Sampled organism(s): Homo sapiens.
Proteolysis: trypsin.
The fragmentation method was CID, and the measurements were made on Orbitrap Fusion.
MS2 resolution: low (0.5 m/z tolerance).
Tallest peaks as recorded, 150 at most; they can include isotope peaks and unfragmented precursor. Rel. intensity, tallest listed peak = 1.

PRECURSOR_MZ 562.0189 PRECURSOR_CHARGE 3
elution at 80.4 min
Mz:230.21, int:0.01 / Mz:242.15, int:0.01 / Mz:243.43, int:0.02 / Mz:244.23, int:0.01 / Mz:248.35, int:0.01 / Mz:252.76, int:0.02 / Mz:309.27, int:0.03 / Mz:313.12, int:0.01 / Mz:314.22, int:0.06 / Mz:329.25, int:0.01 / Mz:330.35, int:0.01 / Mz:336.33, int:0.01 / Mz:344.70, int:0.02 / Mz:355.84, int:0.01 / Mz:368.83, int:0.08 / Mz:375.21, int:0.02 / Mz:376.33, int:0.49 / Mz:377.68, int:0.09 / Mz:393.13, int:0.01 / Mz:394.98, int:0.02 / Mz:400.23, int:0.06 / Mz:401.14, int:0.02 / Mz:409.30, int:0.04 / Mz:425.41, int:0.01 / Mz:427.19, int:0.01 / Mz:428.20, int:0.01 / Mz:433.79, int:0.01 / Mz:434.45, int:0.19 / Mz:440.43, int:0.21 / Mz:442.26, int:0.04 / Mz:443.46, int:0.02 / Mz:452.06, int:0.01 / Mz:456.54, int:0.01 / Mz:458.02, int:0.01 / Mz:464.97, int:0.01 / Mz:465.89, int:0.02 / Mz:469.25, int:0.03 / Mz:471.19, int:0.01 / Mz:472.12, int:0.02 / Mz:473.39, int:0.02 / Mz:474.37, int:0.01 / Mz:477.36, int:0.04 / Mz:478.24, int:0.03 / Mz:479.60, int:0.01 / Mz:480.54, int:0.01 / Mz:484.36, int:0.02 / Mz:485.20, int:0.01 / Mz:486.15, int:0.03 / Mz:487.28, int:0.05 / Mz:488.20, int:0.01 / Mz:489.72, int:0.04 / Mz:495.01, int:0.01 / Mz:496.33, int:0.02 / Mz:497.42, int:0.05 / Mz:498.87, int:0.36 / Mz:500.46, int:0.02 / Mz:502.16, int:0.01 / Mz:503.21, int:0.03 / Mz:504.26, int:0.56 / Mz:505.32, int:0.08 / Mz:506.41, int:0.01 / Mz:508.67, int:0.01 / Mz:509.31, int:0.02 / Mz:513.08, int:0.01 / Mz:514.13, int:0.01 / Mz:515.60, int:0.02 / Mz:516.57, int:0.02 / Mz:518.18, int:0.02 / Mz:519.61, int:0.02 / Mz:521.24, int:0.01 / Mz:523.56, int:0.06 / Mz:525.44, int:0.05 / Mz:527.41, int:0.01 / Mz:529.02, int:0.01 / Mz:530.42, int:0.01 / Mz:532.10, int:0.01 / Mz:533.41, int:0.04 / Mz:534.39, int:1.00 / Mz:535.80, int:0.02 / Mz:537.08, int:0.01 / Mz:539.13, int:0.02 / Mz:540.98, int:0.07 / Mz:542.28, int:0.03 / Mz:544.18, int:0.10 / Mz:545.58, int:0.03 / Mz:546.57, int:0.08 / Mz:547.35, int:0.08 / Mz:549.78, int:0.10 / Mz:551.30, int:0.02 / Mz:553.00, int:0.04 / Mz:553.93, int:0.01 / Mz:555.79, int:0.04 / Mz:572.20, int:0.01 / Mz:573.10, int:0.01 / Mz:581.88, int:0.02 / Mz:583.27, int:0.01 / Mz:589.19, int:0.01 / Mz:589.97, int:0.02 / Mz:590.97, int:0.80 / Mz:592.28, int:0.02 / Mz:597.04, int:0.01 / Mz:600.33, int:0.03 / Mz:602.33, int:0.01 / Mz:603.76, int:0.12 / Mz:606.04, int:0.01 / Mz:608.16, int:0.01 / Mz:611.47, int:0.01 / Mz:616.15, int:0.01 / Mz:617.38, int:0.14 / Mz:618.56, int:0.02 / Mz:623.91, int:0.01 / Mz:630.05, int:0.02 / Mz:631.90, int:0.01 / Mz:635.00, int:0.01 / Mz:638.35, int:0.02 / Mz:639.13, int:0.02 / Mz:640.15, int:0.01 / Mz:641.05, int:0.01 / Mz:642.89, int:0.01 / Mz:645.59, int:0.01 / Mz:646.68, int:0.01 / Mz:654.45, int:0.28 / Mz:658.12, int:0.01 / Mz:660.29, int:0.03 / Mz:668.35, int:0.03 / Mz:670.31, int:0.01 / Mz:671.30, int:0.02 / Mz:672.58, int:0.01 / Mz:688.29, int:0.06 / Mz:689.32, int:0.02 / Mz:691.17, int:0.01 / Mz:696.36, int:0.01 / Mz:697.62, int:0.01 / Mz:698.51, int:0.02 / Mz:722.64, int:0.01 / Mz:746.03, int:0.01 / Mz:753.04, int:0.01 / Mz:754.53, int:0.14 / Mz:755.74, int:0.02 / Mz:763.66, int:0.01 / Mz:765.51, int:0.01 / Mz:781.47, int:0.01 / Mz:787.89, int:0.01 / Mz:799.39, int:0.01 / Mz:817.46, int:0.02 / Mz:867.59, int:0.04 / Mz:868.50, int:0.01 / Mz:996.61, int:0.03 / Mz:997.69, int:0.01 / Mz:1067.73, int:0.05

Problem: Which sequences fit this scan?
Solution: (+229.16)-VAPSK(+42.01)LEALQK(+229.16)
How sure: firm, 99%

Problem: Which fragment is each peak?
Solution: y1 = 376.33, y2 = 504.26, y3 = 617.38, y4 = 688.29, y5 = 817.46, y5^2+ = 409.30, b2 = 400.23, b3 = 497.42, b5 = 754.53, b5^2+ = 377.68, b6 = 867.59, b6^2+ = 434.45, b7 = 996.61, b7^2+ = 498.87, b8 = 1067.73, b8^2+ = 534.39, b9^2+ = 590.97, y2-17 = 487.28, y3-17 = 600.33, a3 = 469.25, b2 iso1 = 401.14, y2-17 iso1 = 488.20, y2 iso1 = 505.32, y3 iso1 = 618.56, y4 iso1 = 689.32, b6 iso1 = 868.50, b7 iso1 = 997.69

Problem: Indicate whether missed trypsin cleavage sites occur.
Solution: Zero.

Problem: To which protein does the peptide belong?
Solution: Negative elongation factor B (NELFB, Q8WX92), residues 515 to 525.

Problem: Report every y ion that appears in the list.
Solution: y1, y2, y3, y4 and y5.